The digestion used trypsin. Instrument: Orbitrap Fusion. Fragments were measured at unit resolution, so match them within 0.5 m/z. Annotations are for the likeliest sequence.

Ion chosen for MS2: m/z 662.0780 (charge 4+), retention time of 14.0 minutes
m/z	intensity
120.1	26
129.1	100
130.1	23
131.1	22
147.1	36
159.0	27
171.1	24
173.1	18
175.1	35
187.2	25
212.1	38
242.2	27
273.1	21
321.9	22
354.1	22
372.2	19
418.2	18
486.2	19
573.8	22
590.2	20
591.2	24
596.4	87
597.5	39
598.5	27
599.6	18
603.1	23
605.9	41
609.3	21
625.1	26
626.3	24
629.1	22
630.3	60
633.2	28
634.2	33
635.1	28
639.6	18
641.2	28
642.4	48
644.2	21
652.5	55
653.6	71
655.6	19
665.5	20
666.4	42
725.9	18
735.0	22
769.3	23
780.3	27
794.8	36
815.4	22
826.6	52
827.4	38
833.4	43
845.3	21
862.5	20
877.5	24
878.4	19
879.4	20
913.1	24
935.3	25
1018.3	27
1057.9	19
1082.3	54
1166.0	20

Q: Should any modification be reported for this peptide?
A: No.

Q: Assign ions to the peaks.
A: y1 at 147.1, y5 at 642.4, y5++ at 321.9, y15++ at 833.4, b3 at 354.1, b6 at 666.4, b7 at 780.3, b8 at 879.4, b12++ at 633.2, y1-H2O at 129.1, b8-NH3 at 862.5

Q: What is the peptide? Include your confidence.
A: ESHVNVNVTPTSHEAANDTPEIRK
Confidence: high
Not ruled out: none

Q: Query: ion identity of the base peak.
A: m/z 129.1 is identified as y1-H2O, representing the last residue (K), charge 1+ after loss of water.

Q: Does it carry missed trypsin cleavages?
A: Uncut after R23; total 1.

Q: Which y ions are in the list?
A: y1, y5 and y15.